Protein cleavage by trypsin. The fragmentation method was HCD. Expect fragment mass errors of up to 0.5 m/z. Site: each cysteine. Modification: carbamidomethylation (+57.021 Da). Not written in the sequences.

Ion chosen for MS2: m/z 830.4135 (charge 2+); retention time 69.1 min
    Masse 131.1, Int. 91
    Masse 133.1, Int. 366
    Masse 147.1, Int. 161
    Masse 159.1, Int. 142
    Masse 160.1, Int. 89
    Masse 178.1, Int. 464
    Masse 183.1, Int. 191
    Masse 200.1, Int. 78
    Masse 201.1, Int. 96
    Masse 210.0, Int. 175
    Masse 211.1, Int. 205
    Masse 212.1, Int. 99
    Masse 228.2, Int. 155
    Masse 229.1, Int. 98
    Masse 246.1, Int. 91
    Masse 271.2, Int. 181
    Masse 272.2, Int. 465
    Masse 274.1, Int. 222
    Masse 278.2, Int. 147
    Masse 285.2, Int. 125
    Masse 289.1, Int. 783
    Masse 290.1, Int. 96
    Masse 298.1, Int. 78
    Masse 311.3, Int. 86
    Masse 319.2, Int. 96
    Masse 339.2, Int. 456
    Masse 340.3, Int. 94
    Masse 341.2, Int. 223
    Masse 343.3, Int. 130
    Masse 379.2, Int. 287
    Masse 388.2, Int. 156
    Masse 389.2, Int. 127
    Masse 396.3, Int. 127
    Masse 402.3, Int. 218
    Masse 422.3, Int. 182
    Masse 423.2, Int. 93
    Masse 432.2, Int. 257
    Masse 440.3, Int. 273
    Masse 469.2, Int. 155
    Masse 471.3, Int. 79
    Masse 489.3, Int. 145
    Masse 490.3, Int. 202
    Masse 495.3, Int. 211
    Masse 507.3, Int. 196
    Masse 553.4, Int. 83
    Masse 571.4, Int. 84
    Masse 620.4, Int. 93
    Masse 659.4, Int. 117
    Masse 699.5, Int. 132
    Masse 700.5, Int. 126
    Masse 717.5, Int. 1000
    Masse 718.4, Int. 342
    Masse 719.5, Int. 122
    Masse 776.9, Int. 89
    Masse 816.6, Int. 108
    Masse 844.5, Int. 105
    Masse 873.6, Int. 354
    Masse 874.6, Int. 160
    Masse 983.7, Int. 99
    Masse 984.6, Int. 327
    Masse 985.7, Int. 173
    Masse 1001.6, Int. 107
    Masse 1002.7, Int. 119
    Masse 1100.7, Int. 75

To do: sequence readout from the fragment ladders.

Precursor m/z = 830.4135, charge = 2+, neutral mass = 1658.812 Da.

y series, C-terminal end first, starting from the mass of water plus a proton (19.018):
y1 147.1: +128.1 = K/Q
y2 278.2: +131.1 = M
y3 379.2: +101.0 = T
y4 507.3: +128.1 = K/Q
y5 620.4: +113.1 = L/I
y6 717.5: +97.1 = P
y7 816.6: +99.1 = V
y8 873.6: +57.0 = G
y9 1001.6: +128.0 = K/Q
y10 1100.7: +99.1 = V
What remains between the final y ion and the whole peptide (MH+)? 559.1 = a gap (residues unknown)

The b ladder begins at 1.007 (a proton) and is read from the N-terminus:
b ion 159.1: +158.1 = a mass that would fit A + S, or G + T
b ion 272.2: +113.1 = L/I
b ion 432.2: +160.0 = C(+57.02)
b ion 659.4: +227.2 = a mass that would fit A + R, or K/Q + V, or L/I + N
b ion 844.5: +185.1 = a mass that would fit A + N, or G + K/Q

Between the cleavages of b 432.2 and y 1100.7, by the precursor mass: 127.9 = K/Q

Together the steps give {158.1}LC(K/Q)V(K/Q)GVPL(K/Q)TM(K/Q), with each open stretch written as its mass. I and L are not distinguished.

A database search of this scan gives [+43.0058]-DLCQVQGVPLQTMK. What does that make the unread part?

158.1 = [+43.0058]-D (calculated 158.033)
Whole peptide: calculated 1658.812 Da, measured 1658.812.

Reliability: high, 90%
Fragment ions: 131.1 (a1), 147.1 (y1), 159.1 (b1), 272.2 (b2), 278.2 (y2), 379.2 (y3), 432.2 (b3), 489.3 (y4-H2O), 490.3 (y4-NH3), 507.3 (y4), 620.4 (y5), 659.4 (b5), 717.5 (y6), 718.4 (y6+i), 816.6 (y7), 844.5 (b7), 873.6 (y8), 874.6 (y8+i), 1001.6 (y9), 1100.7 (y10)